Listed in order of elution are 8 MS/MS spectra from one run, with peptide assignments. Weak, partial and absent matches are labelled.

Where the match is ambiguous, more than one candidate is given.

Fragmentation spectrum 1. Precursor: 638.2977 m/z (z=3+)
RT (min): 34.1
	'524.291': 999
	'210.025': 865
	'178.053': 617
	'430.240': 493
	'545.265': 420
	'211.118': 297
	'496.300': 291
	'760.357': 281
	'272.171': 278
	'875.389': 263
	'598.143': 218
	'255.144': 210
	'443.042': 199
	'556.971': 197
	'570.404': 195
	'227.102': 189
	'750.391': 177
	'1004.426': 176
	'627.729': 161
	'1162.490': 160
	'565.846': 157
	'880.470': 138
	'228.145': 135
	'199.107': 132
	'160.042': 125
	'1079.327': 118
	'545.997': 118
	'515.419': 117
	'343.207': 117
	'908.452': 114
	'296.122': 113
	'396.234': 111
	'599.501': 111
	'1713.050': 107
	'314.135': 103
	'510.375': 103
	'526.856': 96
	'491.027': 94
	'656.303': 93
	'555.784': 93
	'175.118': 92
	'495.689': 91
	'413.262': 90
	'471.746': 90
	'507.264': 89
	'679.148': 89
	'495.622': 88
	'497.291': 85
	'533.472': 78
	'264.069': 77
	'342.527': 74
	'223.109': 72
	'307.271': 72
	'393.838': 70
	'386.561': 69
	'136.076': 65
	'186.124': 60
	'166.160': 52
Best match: ARPAQPESAEDSQDSAPR as its M+1 isotope, probability 99%
Fragment assignments:
524.291 → b5
430.240 → y4
545.265 → y5
211.118 → b2-NH3
496.300 → a5
760.357 → y7
272.171 → y2
875.389 → y8
255.144 → y2-NH3
227.102 → internal PE
750.391 → b7
1004.426 → y9
1162.490 → y11
228.145 → b2
199.107 → internal PE-CO
343.207 → y3
908.452 → b9
296.122 → internal PES-H2O
396.234 → b4
314.135 → internal PES
656.303 → y6-NH3
175.118 → y1
507.264 → b5-NH3

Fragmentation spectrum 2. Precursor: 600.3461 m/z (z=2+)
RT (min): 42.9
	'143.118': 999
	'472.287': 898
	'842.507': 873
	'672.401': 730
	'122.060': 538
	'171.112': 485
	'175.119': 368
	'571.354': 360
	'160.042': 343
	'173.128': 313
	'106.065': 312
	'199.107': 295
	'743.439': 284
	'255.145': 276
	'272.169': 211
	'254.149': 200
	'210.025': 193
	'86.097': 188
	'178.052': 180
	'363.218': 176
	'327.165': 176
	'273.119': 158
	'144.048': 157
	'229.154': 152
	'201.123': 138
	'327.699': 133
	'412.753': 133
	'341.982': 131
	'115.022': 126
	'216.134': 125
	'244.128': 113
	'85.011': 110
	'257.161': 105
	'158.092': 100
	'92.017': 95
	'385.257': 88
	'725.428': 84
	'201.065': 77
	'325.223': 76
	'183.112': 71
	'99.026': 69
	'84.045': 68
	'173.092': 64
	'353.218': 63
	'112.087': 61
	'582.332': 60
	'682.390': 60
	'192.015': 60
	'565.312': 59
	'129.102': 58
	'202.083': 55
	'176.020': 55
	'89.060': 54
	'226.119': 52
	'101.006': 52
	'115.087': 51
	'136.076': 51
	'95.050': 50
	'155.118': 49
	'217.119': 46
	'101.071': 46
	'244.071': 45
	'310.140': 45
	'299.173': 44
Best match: NSRVATVSLPR, probability 99%
Fragment assignments:
143.118 → internal VA-CO
472.287 → y4
842.507 → y8
672.401 → y6
171.112 → internal VA
175.119 → y1
571.354 → y5
173.128 → internal TV-CO
743.439 → y7
255.145 → y2-NH3
272.169 → y2
86.097 → immonium L/I
363.218 → y7-H2O++
201.123 → internal TV
327.699 → y6-H2O++
412.753 → y8-H2O++
158.092 → y1-NH3
385.257 → y3
725.428 → y7-H2O
183.112 → internal TV-H2O
173.092 → internal AT
112.087 → immonium R-NH3
202.083 → b2

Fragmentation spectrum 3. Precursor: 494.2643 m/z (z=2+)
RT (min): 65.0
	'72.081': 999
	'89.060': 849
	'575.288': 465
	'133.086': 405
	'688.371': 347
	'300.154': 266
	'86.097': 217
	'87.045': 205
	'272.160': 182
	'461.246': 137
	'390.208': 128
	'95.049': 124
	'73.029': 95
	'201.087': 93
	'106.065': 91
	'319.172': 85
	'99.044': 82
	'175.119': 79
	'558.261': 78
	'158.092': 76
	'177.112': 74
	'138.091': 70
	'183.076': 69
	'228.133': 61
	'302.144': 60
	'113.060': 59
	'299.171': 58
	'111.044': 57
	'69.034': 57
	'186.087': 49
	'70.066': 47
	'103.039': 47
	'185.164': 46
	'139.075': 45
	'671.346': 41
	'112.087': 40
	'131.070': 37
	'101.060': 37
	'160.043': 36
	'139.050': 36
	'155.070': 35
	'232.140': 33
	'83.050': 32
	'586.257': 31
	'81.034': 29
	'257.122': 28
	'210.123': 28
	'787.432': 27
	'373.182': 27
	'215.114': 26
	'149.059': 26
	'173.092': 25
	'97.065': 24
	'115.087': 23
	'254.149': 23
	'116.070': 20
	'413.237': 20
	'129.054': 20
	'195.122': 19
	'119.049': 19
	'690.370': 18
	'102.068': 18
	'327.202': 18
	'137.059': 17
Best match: [+27.9949]-TAVINAASGR, probability 90%
Fragment assignments:
72.081 → immonium V
575.288 → y6
688.371 → y7
300.154 → b3
86.097 → immonium L/I
272.160 → a3
461.246 → y5
390.208 → y4
201.087 → b2
319.172 → y3
175.119 → y1
558.261 → y6-NH3
158.092 → y1-NH3
183.076 → b2-H2O
228.133 → internal IN
302.144 → y3-NH3
299.171 → internal INA
186.087 → internal NA
671.346 → y7-NH3
112.087 → immonium R-NH3
232.140 → y2
257.122 → internal NAA
787.432 → y8
373.182 → y4-NH3
215.114 → y2-NH3
173.092 → a2
413.237 → b4
327.202 → internal VIN

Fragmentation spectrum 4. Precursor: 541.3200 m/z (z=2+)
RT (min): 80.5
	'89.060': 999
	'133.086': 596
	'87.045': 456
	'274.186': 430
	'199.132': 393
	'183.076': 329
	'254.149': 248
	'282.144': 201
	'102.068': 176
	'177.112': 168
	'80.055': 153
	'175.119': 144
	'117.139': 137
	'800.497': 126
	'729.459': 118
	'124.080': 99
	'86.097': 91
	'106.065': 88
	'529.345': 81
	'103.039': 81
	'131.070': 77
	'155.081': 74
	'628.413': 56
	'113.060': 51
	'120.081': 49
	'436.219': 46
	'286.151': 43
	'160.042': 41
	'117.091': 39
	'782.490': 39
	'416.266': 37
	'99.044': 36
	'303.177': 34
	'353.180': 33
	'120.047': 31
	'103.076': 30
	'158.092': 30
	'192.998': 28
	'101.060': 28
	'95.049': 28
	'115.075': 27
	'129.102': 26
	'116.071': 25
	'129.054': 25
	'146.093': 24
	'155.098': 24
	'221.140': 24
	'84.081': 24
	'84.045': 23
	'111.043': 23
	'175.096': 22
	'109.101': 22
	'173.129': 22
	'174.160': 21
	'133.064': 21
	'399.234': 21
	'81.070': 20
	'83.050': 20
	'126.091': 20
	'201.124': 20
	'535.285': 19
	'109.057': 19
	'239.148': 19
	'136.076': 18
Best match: [+27.9949]-GPVATVLIQR, probability 85% or none of these, probability 15%
Fragment assignments:
183.076 → b2
254.149 → a3
282.144 → b3
175.119 → y1
800.497 → y7
729.459 → y6
86.097 → immonium L/I
529.345 → y4
155.081 → a2
628.413 → y5
436.219 → b5-H2O
286.151 → y2-NH3
782.490 → y7-H2O
303.177 → y2
353.180 → b4
158.092 → y1-NH3
84.045 → immonium Q-NH3
399.234 → y3-NH3
535.285 → b6-H2O

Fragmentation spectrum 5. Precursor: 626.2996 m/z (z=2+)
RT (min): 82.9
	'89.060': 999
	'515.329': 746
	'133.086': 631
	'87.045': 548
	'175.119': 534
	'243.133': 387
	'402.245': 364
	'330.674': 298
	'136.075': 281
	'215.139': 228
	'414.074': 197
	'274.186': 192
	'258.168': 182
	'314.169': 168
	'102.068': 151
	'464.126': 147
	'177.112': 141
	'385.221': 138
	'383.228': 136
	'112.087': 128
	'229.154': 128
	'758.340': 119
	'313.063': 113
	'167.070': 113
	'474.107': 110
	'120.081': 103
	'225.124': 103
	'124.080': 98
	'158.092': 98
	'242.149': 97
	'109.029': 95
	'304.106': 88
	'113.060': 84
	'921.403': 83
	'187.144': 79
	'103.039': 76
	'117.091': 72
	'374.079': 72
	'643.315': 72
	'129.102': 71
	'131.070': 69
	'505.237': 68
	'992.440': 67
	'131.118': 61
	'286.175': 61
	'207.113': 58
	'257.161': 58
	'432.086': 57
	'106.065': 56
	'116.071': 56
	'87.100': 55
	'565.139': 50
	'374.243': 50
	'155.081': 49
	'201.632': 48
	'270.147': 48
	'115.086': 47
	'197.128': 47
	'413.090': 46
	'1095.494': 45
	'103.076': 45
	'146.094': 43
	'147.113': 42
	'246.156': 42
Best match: [+27.9949]-TIAYDEEARR, probability 40% or none of these, probability 60%
Fragment assignments:
175.119 → y1
243.133 → b2
330.674 → y5++
136.075 → immonium Y
215.139 → a2
314.169 → b3
112.087 → immonium R-NH3
758.340 → y6-NH3
225.124 → b2-H2O
158.092 → y1-NH3
921.403 → y7-NH3
643.315 → y5-NH3
505.237 → y8++
992.440 → y8-NH3
286.175 → a3

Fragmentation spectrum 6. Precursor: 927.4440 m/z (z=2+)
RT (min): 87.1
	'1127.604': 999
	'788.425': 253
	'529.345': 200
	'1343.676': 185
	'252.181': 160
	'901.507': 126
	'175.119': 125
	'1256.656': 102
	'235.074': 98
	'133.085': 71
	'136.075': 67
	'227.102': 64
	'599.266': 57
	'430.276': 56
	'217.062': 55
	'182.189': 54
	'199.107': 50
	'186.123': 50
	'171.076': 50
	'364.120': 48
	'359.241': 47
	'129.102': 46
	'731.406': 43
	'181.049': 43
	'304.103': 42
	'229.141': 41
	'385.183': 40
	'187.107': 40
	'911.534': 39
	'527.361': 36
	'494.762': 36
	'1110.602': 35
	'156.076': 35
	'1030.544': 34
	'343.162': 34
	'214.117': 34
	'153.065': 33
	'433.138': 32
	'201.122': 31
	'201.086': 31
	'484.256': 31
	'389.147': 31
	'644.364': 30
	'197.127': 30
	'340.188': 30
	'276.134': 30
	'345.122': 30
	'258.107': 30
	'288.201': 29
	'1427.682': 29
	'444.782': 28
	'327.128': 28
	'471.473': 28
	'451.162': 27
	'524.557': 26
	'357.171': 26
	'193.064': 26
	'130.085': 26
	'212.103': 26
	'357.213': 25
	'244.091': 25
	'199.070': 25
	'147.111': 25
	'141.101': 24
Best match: GAFSM[+15.9949]SEPELGSDVAAIR as its M+1 isotope, probability 99%
Fragment assignments:
1127.604 → y11
788.425 → y8
529.345 → y5
1343.676 → y13
901.507 → y9
175.119 → y1
1256.656 → y12
235.074 → internal SM[+15.9949]
227.102 → internal EP
599.266 → internal PELGSD
430.276 → y4
217.062 → internal SM[+15.9949]-H2O
199.107 → internal EP-CO
359.241 → y3
731.406 → y7
1030.544 → y10
644.364 → y6
340.188 → internal PEL
276.134 → b3
288.201 → y2

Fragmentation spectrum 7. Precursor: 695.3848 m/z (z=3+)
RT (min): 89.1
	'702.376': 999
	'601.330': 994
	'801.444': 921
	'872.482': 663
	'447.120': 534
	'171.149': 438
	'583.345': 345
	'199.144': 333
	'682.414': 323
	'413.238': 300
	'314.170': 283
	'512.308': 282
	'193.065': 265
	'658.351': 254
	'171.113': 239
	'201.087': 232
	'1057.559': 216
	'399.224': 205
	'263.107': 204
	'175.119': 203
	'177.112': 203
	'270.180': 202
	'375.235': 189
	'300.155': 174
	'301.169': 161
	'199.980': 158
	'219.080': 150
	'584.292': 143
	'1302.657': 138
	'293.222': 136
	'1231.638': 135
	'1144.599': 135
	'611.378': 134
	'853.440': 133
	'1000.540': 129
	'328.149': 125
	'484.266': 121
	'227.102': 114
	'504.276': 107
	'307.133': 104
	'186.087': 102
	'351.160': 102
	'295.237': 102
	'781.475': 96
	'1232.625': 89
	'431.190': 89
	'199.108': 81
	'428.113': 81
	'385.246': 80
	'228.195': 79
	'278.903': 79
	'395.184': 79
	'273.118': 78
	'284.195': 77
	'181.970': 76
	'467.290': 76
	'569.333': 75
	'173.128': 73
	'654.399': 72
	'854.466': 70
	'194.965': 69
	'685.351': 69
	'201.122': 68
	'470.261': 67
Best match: VVAELVAVASSGQAVTPETVR as its M+1 isotope, probability 99%
Fragment assignments:
702.376 → y6
601.330 → y5
801.444 → y7
872.482 → y8
171.149 → a2
199.144 → b2
682.414 → b7
413.238 → internal VAEL
314.170 → internal AEL
512.308 → b5
171.113 → internal VA
201.087 → internal AE
1057.559 → y10
399.224 → b4
175.119 → y1
270.180 → b3
375.235 → y3
300.155 → internal VAE
301.169 → y5++
1302.657 → y13
1231.638 → y12
1144.599 → y11
611.378 → b6
1000.540 → y9
328.149 → internal TPE
227.102 → internal PE
504.276 → y4
186.087 → internal GQ
781.475 → b8
199.108 → internal TP
273.118 → internal SGQ
284.195 → internal LVA
173.128 → internal VT-CO
854.466 → y8-H2O
685.351 → y6-NH3
201.122 → internal VT

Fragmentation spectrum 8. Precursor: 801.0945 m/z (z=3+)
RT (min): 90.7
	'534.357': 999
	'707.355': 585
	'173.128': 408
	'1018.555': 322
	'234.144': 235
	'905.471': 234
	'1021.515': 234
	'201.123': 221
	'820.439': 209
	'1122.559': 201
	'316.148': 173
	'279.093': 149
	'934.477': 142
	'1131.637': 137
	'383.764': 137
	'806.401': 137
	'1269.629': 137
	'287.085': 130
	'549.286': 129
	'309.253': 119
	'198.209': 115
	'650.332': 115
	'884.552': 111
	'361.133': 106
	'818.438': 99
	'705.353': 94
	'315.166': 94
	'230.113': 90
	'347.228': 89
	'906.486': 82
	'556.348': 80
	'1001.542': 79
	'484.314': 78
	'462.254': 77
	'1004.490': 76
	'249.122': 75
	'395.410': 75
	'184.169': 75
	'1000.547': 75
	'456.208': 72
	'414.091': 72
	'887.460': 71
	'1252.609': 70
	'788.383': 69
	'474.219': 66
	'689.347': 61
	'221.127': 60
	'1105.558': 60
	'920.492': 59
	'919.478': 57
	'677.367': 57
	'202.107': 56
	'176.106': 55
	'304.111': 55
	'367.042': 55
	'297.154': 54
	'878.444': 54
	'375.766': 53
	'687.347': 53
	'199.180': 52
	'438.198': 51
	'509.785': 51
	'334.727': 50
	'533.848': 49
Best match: TVDFKNTVLIFTSNLGTSDISK as its M+1 isotope, probability 99%
Fragment assignments:
707.355 → y7
173.128 → a2
1018.555 → b9
234.144 → y2
905.471 → b8
1021.515 → y10
201.123 → b2
820.439 → y8
1122.559 → y11
316.148 → b3
934.477 → y9
1131.637 → b10
806.401 → b7
1269.629 → y12
549.286 → y5
650.332 → y6
361.133 → internal GTSD
705.353 → b6
315.166 → internal NTV
347.228 → y3
1001.542 → b9-H2O 13C
462.254 → y4
1004.490 → y10-NH3
249.122 → internal FT
1000.547 → b9-H2O
887.460 → b8-H2O
1252.609 → y12-NH3
689.347 → y7-H2O
221.127 → internal FT-CO
304.111 → internal TSD
297.154 → internal NTV-H2O
687.347 → b6-H2O
509.785 → b9++

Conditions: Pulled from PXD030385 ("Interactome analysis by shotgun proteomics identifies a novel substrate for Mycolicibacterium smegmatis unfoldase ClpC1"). Sample species: Mycolicibacterium smegmatis MC2 155. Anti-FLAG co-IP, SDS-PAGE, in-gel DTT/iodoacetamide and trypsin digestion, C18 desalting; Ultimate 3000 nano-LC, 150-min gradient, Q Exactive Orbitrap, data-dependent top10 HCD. Experimental condition: strain: MC2155; treatment: anti-FLAG co-immunoprecipitation. The protease used was trypsin. The experiment used Q Exactive as its mass spectrometer.